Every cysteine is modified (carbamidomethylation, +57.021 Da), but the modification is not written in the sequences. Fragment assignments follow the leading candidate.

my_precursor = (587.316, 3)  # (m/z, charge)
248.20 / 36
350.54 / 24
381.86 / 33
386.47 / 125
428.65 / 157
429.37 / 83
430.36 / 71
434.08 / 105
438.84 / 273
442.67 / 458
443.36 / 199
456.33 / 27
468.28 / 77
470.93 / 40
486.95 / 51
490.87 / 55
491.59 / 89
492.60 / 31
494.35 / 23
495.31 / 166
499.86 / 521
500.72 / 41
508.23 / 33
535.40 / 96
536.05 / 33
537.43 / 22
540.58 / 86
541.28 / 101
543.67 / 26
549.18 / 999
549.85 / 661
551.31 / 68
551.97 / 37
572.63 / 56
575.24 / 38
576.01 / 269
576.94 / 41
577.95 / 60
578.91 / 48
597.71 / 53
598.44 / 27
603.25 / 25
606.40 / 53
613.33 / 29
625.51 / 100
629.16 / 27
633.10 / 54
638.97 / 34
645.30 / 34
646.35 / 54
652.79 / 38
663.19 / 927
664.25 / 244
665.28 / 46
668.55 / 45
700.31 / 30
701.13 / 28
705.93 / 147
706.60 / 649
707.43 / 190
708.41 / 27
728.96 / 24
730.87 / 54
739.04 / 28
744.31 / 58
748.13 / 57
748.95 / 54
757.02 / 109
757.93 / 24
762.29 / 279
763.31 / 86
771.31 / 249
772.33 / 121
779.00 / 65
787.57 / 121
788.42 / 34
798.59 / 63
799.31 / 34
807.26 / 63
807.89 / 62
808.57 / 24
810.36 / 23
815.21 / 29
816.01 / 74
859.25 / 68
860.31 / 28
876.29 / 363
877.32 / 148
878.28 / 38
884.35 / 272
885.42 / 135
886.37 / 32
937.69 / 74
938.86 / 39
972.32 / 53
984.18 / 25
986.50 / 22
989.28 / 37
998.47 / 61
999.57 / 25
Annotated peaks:
ion	m/z
y_4	434.08
y_5 +D	549.18
y_6 +N	663.19
y_7 +V	762.29
y_8 +N	876.29
y_8^2	438.84
y_9^2 +I	495.31
y_14^2	787.57
b_5	603.25
b_6 +P	700.31
b_7 +A	771.31
b_8 +I	884.35
b_8^2	442.67
b_9 +N	998.47
b_9^2	499.86
b_14^2	757.02
y_7-H2O	744.31
y_6 13C	664.25
y_7 13C	763.31
b_7 13C	772.33
y_8 13C	877.32
b_8 13C	885.42
b_9 13C	999.57
Interpretation: GELRFPAINVNDSVTK, probability 99%
Modifications: none
Chemical formula: C77H126N22O25
Theoretical neutral mass: 1758.9264 Da
Matched intensity: 51%
Backbone bonds with an ion: 10 of 15
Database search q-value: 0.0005
Protein match: Adenosylhomocysteinase (ahcY, B2U774)
Protein positions: 211-226
Observed mass: 1758.926 Da
Residues the ladder does not order: G1-E2, L3-F5, S13-V14, T15-K16

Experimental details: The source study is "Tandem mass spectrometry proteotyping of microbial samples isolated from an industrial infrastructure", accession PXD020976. Digested with trypsin. MS instrument: LTQ Orbitrap. The fragment scans are low resolution (about ±0.5 m/z).